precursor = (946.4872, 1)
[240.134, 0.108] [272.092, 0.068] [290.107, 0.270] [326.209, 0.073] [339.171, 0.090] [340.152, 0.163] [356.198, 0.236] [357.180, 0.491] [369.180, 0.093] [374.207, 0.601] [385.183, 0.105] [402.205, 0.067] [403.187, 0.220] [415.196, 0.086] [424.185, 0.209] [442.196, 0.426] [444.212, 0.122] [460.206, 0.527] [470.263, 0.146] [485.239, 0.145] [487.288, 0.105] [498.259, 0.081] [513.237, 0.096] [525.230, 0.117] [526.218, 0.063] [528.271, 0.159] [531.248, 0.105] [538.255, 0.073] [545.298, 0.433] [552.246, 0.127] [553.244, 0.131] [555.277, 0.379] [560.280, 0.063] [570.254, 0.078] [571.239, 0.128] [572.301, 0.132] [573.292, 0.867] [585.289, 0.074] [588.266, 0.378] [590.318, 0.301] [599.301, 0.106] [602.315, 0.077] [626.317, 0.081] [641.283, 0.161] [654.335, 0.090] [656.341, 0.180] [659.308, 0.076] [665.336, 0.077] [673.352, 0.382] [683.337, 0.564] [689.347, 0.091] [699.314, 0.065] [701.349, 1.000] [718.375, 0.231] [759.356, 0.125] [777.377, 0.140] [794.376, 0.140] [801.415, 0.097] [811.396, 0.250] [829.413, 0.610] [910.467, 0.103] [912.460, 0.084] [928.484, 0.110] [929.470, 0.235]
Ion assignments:
374.207 → y3 +QQV
487.288 → y4 +L
602.315 → y5 +D
689.347 → y6 +S
460.206 → b5
573.292 → b6 +L
701.349 → b7 +Q
829.413 → b8 +Q
356.198 → y3-H2O
470.263 → y4-NH3
585.289 → y5-NH3
759.356 → y7-NH3
442.196 → b5-H2O
555.277 → b6-H2O
683.337 → b7-H2O
811.396 → b8-H2O
545.298 → a6
673.352 → a7
801.415 → a8
928.484 → p-H2O
929.470 → p-NH3
357.180 → internal-DLQ
403.187 → internal-LSSD
444.212 → internal-SDLQ
485.239 → internal-DLQQ
Suggested sequence: GLSSDLQQV
Estimated confidence: confident, 99%
Lower-ranked matches: none close
Formula: C39H67N11O16
Calculated mass: 945.4767 Da
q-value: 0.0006
From protein: Eukaryotic translation initiation factor 3 subunit F (EIF3F, O00303)
Protein positions: 264-272
Species: Homo sapiens
Neutral mass: 945.480 Da
Order taken from the database: G1-S3

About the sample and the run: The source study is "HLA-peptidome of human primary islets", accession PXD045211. The biological material was derived from Homo sapiens. Sample conditions: material: pancreatic islets; clinical group: non-diabetic donor; treatment: none (untreated); extract: HLA class I-bound peptides (W6/32 immunoprecipitation). These are peptides measured without any protease digest. Mass spectrometer: timsTOF SCP.